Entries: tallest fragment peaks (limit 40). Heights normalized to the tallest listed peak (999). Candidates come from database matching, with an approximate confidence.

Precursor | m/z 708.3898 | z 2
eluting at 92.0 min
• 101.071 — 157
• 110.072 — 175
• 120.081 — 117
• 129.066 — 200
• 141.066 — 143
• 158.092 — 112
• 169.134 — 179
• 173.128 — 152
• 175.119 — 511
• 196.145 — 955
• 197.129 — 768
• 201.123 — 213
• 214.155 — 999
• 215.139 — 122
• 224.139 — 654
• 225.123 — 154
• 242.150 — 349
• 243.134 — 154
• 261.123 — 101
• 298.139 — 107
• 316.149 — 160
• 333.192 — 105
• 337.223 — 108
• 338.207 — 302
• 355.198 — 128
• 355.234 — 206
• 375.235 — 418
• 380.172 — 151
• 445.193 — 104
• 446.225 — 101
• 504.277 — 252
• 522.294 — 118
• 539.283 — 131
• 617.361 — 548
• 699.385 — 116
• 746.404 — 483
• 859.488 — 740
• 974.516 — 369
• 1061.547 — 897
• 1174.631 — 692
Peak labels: 101.071 a1 | 158.092 y1-NH3 | 173.128 LS-CO internal | 175.119 y1 | 201.123 LS internal | 214.155 a2 | 215.139 LE-CO internal | 224.139 b2-H2O | 225.123 b2-NH3 | 242.150 b2 | 243.134 LE internal | 298.139 LSD-H2O internal | 316.149 LSD internal | 337.223 b3-H2O | 338.207 b3-NH3 | 355.234 b3 | 375.235 y3 | 445.193 SDLE internal | 504.277 y4 | 539.283 b5-H2O | 617.361 y5 | 699.385 p-H2O^2 | 746.404 y6 | 859.488 y7 | 974.516 y8 | 1061.547 y9 | 1174.631 y10
Likeliest peptide: QLLSDLELESLR (99%)
Molecular formula: C61H106N16O22 | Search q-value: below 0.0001 | Observed mass: 1414.765 Da

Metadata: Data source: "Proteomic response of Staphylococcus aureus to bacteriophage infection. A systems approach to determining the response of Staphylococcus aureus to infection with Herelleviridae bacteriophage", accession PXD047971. This one is from Staphylococcus aureus. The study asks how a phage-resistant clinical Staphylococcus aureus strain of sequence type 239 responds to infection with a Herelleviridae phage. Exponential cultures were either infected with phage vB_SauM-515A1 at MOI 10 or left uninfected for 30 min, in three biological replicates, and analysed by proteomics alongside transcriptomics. Recorded for this sample: strain: SA191REV (sequence type 239); material: cells; medium: LB. Proteolysis: trypsin. Acquired on Q Exactive HF.